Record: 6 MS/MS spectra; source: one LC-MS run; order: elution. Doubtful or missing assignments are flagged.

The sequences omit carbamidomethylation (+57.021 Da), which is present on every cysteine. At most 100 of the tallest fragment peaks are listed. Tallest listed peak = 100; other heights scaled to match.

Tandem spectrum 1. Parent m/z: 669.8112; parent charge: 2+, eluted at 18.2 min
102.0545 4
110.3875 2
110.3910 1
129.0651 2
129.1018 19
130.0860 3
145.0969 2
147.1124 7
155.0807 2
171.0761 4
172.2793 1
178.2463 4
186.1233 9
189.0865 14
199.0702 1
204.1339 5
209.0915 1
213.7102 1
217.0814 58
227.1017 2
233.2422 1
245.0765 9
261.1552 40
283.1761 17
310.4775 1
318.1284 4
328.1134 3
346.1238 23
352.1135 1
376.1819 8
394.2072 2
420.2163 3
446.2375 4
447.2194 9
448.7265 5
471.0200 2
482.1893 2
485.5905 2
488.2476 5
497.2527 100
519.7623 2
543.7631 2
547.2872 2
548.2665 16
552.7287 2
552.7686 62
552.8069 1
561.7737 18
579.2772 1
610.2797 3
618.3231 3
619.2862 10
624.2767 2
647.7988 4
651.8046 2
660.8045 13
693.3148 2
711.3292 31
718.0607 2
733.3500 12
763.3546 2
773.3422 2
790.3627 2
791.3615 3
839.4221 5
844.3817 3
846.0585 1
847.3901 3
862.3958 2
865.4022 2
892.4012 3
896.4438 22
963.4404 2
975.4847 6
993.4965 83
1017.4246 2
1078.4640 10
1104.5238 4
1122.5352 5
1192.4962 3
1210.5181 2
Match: (-17.03)-QVPAEEGAPTDNK
Conf.: 85%
Precursor error: -1.6 ppm
Bonds covered: 4 of 12
Measured neutral mass: 1337.608 Da
Assigned peaks: 102.05 -> imm E; 129.10 -> y1-H2O; 130.09 -> y1-NH3; 147.11 -> y1; 261.16 -> y2; 376.18 -> y3; 660.80 -> prec-H2O 2+; 844.38 -> b9-H2O; 862.40 -> b9; 963.44 -> b10; 1078.46 -> b11

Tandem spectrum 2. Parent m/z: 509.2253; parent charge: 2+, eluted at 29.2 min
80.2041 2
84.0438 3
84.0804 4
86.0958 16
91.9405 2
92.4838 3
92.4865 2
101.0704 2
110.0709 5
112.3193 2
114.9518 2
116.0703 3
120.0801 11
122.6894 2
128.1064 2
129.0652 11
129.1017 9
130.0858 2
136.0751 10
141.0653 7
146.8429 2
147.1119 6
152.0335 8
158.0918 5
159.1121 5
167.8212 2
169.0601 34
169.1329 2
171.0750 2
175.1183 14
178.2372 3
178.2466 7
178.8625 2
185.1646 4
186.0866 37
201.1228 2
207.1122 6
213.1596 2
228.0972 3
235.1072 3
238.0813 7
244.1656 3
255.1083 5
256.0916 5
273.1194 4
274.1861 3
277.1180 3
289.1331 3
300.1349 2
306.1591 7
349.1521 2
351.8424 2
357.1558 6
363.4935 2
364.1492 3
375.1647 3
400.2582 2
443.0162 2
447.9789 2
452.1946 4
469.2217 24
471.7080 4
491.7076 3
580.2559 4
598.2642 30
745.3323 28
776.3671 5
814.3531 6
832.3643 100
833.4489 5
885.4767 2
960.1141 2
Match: GQSFEYMR
Conf.: 99%
Precursor error: -2.5 ppm
Bonds covered: 6 of 7
Measured neutral mass: 1016.436 Da
Assigned peaks: 84.04 -> imm E-H2O; 101.07 -> imm Q; 120.08 -> imm F; 136.08 -> imm Y; 158.09 -> a2; 169.06 -> b2-NH3; 175.12 -> y1; 186.09 -> b2; 207.11 -> internal-SF-CO; 235.11 -> internal-SF; 255.11 -> b3-H2O; 256.09 -> b3-NH3; 273.12 -> b3; 277.12 -> internal-FE; 289.13 -> y2-NH3; 306.16 -> y2; 364.15 -> internal-SFE; 452.19 -> y3-NH3; 469.22 -> y3; 471.71 -> y7-H2O 2+; 580.26 -> y4-H2O; 598.26 -> y4; 745.33 -> y5; 814.35 -> y6-H2O; 832.36 -> y6

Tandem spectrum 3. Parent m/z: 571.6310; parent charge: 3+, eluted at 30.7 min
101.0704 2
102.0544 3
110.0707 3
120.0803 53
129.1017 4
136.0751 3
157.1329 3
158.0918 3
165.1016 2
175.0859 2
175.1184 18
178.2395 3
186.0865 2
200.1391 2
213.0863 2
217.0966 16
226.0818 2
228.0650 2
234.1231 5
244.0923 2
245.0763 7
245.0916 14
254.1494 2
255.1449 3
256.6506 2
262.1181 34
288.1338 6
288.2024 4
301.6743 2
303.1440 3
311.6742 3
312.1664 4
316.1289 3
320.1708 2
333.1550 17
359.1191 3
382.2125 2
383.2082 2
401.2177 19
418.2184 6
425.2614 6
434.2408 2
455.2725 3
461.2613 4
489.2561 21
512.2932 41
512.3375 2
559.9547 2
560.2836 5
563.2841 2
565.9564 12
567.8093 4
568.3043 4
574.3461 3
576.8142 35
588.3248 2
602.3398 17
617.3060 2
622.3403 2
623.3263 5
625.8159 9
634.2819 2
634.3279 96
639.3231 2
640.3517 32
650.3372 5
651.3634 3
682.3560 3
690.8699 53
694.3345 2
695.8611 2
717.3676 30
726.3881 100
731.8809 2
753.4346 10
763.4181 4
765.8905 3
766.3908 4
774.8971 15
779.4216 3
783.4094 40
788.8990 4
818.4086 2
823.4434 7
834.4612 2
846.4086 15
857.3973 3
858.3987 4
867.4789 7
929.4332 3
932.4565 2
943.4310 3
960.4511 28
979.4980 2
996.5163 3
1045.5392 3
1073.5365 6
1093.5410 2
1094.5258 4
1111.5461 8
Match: not identified
Measured neutral mass: 1711.871 Da

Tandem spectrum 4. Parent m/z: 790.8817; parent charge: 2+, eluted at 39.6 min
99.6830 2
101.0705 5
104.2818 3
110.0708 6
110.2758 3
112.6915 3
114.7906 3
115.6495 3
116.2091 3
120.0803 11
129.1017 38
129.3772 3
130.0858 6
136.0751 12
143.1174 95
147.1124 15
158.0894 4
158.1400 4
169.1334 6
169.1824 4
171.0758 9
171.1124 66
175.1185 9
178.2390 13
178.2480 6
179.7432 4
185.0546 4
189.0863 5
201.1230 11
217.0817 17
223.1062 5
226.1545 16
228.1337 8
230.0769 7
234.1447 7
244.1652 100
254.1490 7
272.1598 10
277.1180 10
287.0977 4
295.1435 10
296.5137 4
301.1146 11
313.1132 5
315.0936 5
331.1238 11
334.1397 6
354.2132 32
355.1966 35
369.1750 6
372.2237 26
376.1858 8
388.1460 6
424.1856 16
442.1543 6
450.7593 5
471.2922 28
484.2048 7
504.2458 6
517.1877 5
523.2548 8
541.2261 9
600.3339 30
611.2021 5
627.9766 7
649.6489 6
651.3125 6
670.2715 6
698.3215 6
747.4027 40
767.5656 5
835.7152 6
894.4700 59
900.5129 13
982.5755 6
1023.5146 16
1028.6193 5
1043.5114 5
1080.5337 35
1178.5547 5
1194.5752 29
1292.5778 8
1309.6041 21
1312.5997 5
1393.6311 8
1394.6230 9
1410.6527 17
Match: AVTDNGEFFEVQPK
Conf.: 99%
Precursor error: -1.9 ppm
Bonds covered: 12 of 13
Measured neutral mass: 1579.749 Da
Assigned peaks: 101.07 -> imm Q; 120.08 -> imm F; 129.10 -> y1-H2O; 130.09 -> y1-NH3; 143.12 -> a2; 147.11 -> y1; 171.11 -> b2; 189.09 -> internal-TD-CO; 201.12 -> internal-VT; 217.08 -> internal-TD; 226.15 -> y2-H2O; 228.13 -> internal-VQ; 230.08 -> internal-DN; 244.17 -> y2; 254.15 -> b3-H2O; 272.16 -> b3; 277.12 -> internal-EF; 287.10 -> internal-DNG; 295.14 -> internal-FF; 301.11 -> internal-NGE; 313.11 -> internal-TDN-H2O; 331.12 -> internal-TDN; 334.14 -> internal-GEF; 354.21 -> y3-H2O; 355.20 -> y3-NH3; 369.18 -> b4-H2O; 372.22 -> y3; 376.19 -> internal-FEV; 388.15 -> internal-TDNG; 424.19 -> internal-EFF; 471.29 -> y4; 484.20 -> b5-NH3; 504.25 -> internal-FEVQ; 523.25 -> internal-FFEV; 541.23 -> b6-NH3; 600.33 -> y5; 670.27 -> b7-NH3; 747.40 -> y6; 894.47 -> y7; 1023.51 -> y8; 1080.53 -> y9; 1194.58 -> y10; 1292.58 -> y11-NH3; 1309.60 -> y11; 1393.63 -> y12-NH3; 1394.62 -> y12-NH3 M+1; 1410.65 -> y12

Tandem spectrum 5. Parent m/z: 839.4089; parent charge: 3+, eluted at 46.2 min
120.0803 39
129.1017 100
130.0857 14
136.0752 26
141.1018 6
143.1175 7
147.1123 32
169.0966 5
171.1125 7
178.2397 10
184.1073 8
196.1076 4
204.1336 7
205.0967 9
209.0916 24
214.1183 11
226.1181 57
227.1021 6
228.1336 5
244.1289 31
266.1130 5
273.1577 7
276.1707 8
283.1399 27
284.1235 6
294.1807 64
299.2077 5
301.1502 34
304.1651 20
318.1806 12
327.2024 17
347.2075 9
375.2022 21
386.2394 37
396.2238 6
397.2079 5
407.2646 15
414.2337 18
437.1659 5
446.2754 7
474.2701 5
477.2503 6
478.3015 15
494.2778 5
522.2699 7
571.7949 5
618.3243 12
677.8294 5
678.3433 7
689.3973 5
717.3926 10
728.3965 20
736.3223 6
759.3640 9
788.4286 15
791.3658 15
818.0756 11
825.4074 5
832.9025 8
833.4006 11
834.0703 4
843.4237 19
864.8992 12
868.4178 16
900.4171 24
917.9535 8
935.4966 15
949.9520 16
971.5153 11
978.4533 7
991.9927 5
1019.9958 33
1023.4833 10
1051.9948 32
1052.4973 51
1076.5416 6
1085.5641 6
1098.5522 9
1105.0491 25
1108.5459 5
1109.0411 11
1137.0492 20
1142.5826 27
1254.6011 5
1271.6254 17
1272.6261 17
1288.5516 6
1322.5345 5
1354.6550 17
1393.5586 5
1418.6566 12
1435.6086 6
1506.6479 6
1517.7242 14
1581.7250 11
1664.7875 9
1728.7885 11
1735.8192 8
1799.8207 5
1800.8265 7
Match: DKGIGFVAFYM(+15.99)EGNKDSYALFK
Conf.: 99%
Precursor error: -1.8 ppm
Bonds covered: 19 of 21
Measured neutral mass: 2515.205 Da
Assigned peaks: 120.08 -> imm F; 129.10 -> y1-H2O; 130.09 -> y1-NH3; 136.08 -> imm Y; 143.12 -> internal-GI-CO; 147.11 -> y1; 171.11 -> internal-GI; 204.13 -> y3 2+; 205.10 -> internal-GF; 226.12 -> b2-H2O; 227.10 -> b2-NH3; 228.13 -> internal-GIG; 244.13 -> b2; 273.16 -> a3; 276.17 -> y2-H2O; 283.14 -> b3-H2O; 284.12 -> b3-NH3; 294.18 -> y2; 299.21 -> internal-KGI; 301.15 -> b3; 304.17 -> internal-GFV; 318.18 -> internal-IGF; 375.20 -> internal-GIGF; 386.24 -> a4; 396.22 -> b4-H2O; 397.21 -> b4-NH3; 407.26 -> y3; 414.23 -> b4; 437.17 -> internal-DSYA; 478.30 -> y4; 571.79 -> y10 2+; 618.32 -> b6; 689.40 -> a7; 717.39 -> b7; 728.40 -> y6; 759.36 -> y13-CH4SO 2+; 788.43 -> b8; 791.37 -> y13 2+; 818.08 -> prec-CH4SO 3+; 825.41 -> y7-H2O; 832.90 -> y14-CH4SO 2+; 833.40 -> prec-H2O 3+; 843.42 -> y7; 864.90 -> y14 2+; 868.42 -> y15-CH4SO 2+; 900.42 -> y15 2+; 917.95 -> y16-CH4SO 2+; 935.50 -> b9; 949.95 -> y16 2+; 971.52 -> y8; 1020.00 -> y18-CH4SO 2+; 1023.48 -> y17 2+; 1051.99 -> y18 2+; 1052.50 -> y18 2+ M+1; 1076.54 -> y19-CH4SO 2+; 1085.56 -> y9; 1098.55 -> b10; 1105.05 -> y20-CH4SO 2+; 1108.55 -> y19 2+; 1109.04 -> y19 2+ M+1; 1137.05 -> y20 2+; 1142.58 -> y10; 1254.60 -> y11-NH3; 1271.63 -> y11; 1272.63 -> y11 M+1; 1354.66 -> y12-CH4SO; 1418.66 -> y12; 1517.72 -> y13-CH4SO; 1581.73 -> y13; 1664.79 -> y14-CH4SO; 1728.79 -> y14; 1735.82 -> y15-CH4SO; 1799.82 -> y15; 1800.83 -> y15 M+1

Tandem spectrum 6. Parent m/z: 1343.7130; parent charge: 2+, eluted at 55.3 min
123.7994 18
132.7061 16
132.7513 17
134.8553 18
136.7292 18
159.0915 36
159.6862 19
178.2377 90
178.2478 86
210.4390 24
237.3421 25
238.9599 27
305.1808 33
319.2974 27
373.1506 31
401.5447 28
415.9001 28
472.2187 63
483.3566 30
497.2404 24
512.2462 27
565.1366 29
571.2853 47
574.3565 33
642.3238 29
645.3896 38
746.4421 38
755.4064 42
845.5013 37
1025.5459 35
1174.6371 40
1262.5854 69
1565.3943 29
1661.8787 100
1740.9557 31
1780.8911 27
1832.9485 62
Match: VGEWVIAVGNPYNLNNTVTAGIVSAK
Conf.: 90%
Precursor error: -0.4 ppm
Bonds covered: 11 of 25
Measured neutral mass: 2685.411 Da
Assigned peaks: 159.09 -> imm W; 305.18 -> y3; 373.15 -> internal-GEW; 472.22 -> b4; 571.29 -> b5; 574.36 -> y6; 645.39 -> y7; 746.44 -> y8; 755.41 -> b7; 845.50 -> y9; 1025.55 -> b10; 1174.64 -> y12; 1661.88 -> y16; 1832.95 -> y18

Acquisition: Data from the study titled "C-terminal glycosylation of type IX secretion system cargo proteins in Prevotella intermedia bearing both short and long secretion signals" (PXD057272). The biological source of the sample is Prevotella intermedia ATCC 25611 = DSM 20706. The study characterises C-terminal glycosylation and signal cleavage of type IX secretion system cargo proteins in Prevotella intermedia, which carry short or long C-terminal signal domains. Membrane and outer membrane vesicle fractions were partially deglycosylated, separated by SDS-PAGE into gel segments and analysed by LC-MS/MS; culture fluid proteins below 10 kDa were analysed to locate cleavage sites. Recorded for this sample: strain: ATCC 25611; medium: brain-heart infusion and tryptic soy broth with hemin, vitamin K and cysteine; time: 24 h growth. The enzyme used for digestion was trypsin. The instrument in this experiment was Orbitrap Fusion Lumos; ions were fragmented by HCD.